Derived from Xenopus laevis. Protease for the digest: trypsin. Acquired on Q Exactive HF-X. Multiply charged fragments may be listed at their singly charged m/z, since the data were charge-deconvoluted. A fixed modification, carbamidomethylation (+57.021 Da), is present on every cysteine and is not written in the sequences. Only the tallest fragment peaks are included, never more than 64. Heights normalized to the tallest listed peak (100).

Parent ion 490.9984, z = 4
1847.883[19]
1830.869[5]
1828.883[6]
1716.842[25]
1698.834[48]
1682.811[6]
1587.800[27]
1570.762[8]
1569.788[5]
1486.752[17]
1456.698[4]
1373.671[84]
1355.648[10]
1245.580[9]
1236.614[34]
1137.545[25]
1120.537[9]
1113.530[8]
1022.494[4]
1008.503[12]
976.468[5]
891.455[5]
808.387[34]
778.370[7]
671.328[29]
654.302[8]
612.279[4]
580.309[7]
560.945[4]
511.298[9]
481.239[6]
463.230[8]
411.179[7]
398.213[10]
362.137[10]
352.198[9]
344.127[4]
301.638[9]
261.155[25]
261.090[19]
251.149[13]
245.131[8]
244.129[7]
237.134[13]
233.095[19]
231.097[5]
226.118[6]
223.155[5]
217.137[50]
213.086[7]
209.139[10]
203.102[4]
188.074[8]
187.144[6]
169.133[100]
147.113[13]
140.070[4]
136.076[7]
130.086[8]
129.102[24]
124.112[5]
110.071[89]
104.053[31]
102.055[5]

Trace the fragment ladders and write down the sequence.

The precursor ion (m/z 490.9984, charge 4+) has a neutral mass of 1959.964 Da.

Series: y; read from: C-terminus; start: water plus a proton (19.018):
y1 147.113: +128.095 = K
y2 261.155: +114.042 = N
y3 398.213: +137.058 = H
y4 511.298: +113.085 = L/I
y5 671.328: +160.030 = C(+57.02)
y6 808.387: +137.059 = H
y8 1008.503: +200.116 = a gap (could be L/I + S, or T + V, in either order)
y9 1137.545: +129.042 = E
y10 1236.614: +99.069 = V
y11 1373.671: +137.057 = H
y12 1486.752: +113.081 = L/I
y13 1587.800: +101.048 = T
y14 1716.842: +129.042 = E
y15 1847.883: +131.041 = M
How far from the last y ion to MH+? 113.09 = L/I

That gives LMETLHVE[gap 200.116]HCLHNK; these steps do not settle the rest. L stands for leucine or isoleucine, which have the same mass.

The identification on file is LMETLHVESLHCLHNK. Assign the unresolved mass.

The gap of 200.116 is SL, calculated 200.116.
Its calculated mass is 1959.966 Da, and the precursor gives 1959.964.

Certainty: near certain
What each peak is: 102.06 is imm. E, 104.05 is imm. M, 110.07 is imm. H, 129.10 is y1-18, 130.09 is y1-17, 147.11 is y1, 203.10 is ET-28 internal, 209.14 is HV-28 internal, 213.09 is ET-18 internal, 217.14 is a2, 223.16 is LH-28 internal, 231.10 is ET internal, 233.10 is ME-28 internal, 237.13 is HV internal, 244.13 is y2-17, 245.13 is b2, 251.15 is LH internal, 261.09 is ME internal, 261.16 is y2, 344.13 is MET-18 internal, 352.20 is TLH internal, 362.14 is MET internal, 398.21 is y3, 411.18 is LHC internal, 481.24 is ETLH internal, 511.30 is y4, 654.30 is y5-17, 671.33 is y5, 808.39 is y6, 1008.50 is y8, 1022.49 is b9-18, 1137.55 is y9, 1236.61 is y10, 1373.67 is y11, 1486.75 is y12, 1569.79 is y13-18, 1570.76 is y13-17, 1587.80 is y13, 1682.81 is b14-18, 1698.83 is y14-18, 1716.84 is y14, 1830.87 is y15-17, 1847.88 is y15